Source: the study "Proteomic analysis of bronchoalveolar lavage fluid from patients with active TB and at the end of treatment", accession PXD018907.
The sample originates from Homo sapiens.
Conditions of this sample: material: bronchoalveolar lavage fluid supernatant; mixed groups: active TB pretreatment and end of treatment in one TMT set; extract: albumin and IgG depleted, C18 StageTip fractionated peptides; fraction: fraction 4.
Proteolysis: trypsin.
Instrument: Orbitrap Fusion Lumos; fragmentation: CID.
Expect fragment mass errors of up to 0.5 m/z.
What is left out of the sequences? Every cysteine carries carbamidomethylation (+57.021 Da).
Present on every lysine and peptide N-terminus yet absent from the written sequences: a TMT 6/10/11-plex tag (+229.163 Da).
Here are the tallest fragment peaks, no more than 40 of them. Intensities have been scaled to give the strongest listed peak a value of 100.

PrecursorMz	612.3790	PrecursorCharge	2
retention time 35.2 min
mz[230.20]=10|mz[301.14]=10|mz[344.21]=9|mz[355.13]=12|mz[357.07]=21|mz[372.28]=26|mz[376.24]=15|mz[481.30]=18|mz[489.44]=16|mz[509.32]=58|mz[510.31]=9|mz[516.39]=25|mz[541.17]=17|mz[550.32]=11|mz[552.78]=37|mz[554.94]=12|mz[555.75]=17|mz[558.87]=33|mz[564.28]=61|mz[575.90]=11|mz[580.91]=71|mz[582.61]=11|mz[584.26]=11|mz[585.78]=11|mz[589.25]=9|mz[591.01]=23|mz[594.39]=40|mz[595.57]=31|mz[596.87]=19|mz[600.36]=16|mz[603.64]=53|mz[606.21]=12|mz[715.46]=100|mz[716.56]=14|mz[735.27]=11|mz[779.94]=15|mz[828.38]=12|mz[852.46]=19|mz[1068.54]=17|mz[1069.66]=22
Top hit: AAHPELK - 99%
Calculated monoisotopic mass: 1222.7440 Da; Share of listed intensity explained: 40%; Bonds covered: 5 of 6; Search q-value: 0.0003; Precursor neutral mass: 1222.743 Da
Peak annotations: 301.14 = b1 | 344.21 = a2 | 372.28 = b2 | 376.24 = y1 | 481.30 = a3 | 489.44 = y2 | 509.32 = b3 | 510.31 = b3+i | 600.36 = y3-H2O | 603.64 = p-H2O²⁺ | 715.46 = y4 | 716.56 = y4+i | 735.27 = b5 | 852.46 = y5